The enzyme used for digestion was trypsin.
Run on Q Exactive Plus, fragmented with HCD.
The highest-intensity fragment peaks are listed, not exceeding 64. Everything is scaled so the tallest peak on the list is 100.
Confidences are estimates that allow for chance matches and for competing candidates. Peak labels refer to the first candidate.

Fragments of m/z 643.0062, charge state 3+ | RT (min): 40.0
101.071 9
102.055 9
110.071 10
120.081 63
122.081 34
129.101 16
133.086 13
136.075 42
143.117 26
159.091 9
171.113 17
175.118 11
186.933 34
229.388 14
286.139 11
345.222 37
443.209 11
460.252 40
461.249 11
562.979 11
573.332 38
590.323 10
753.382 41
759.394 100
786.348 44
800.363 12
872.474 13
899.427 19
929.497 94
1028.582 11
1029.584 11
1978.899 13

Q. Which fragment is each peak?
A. 175.118 [y1]; 345.222 [y3]; 460.252 [y4]; 573.332 [y5]; 759.394 [y7]; 872.474 [y8]; 929.497 [y9]; 1028.582 [y10]; 171.113 [b2]; 786.348 [b7]; 899.427 [b8]; 143.117 [a2]; 286.139 [internal-GID]; 443.209 [internal-AEEI]; 102.055 [immonium E]; 1029.584 [y10 13C]

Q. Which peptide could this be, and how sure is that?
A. VAEEIEDIVGIDAIDAVR
Est. probability: 0.99